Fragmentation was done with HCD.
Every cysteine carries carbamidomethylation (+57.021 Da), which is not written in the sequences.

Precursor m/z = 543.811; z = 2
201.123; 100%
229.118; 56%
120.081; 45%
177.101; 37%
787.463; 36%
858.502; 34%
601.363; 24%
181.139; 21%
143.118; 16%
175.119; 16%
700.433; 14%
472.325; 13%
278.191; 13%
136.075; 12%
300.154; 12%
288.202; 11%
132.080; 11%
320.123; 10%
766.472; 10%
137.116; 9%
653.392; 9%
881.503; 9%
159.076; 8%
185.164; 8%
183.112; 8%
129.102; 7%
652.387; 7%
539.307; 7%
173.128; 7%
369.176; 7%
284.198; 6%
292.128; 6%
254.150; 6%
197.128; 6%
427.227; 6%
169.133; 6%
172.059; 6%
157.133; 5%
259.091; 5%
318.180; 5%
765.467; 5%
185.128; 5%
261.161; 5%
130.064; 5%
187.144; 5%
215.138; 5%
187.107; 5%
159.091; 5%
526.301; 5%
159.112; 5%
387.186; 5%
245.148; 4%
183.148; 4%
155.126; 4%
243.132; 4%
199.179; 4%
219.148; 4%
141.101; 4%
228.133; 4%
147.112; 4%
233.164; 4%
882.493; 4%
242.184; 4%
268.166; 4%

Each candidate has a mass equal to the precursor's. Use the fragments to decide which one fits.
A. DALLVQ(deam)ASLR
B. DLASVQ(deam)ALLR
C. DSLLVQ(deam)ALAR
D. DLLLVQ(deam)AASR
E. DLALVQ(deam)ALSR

B, that is, DLASVQ(deam)ALLR. Compare the matched b and y ions: 4 for A, 10 for B, 1 for C, 3 for D and 5 for E.

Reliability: very strong
Marked peaks: internal LA-CO = 157.13; internal AS = 159.08; internal SV-CO = 159.11; y1+ = 175.12; internal LA = 185.13; internal SV = 187.11; a2+ = 201.12; b2+ = 229.12; y2+ = 288.20; b3+ = 300.15; b4-H2O+ = 369.18; b4+ = 387.19; y4+ = 472.33; y5+ = 601.36; y6+ = 700.43; y7+ = 787.46; y8+ = 858.50